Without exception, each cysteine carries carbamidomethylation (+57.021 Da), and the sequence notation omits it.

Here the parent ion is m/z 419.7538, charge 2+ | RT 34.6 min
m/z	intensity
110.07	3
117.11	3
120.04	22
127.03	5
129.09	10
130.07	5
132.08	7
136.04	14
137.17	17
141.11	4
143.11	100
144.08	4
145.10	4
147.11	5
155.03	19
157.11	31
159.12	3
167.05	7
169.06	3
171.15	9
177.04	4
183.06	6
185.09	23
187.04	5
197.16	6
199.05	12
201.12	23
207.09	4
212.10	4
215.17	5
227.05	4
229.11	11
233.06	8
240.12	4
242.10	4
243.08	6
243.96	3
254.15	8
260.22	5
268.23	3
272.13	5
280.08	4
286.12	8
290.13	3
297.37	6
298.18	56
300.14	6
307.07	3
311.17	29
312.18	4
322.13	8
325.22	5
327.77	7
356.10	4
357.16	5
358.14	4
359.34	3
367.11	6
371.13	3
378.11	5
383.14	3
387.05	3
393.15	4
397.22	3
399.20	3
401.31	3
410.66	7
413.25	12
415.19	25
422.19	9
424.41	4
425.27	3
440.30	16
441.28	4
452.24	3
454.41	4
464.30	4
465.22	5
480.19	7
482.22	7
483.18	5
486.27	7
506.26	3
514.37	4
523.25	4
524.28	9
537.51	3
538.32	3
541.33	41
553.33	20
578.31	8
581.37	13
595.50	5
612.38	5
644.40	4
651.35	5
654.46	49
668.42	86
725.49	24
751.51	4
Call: ALIQDIR(+10.01)
Certainty: 30%
Could also be: AILQDLR(+10.01) (30%); ALLQDLR(+10.01) (30%)
Peak identities (first sequence): 298.18 = y2 or b3 | 654.46 = y5 | 541.33 = y4 | 157.11 = a2 | 185.09 = y1 or b2 | 413.25 = y3 | 524.28 = b5-17 or y4-17

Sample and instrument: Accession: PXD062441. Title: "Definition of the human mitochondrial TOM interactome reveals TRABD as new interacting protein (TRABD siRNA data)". The specimen is from Homo sapiens. The sample: strain: HEK293 Flp-In T-REx; material: whole cell lysate; medium: SILAC DMEM high glucose with 10% dialyzed FBS; time: 72 h after siRNA transfection; silac mix: TRABD siRNA versus non-targeting siRNA. The protease here was trypsin. The instrument was Orbitrap Ascend, and the fragmentation method was HCD. Low-resolution MS/MS; allow 0.5 m/z on fragment masses.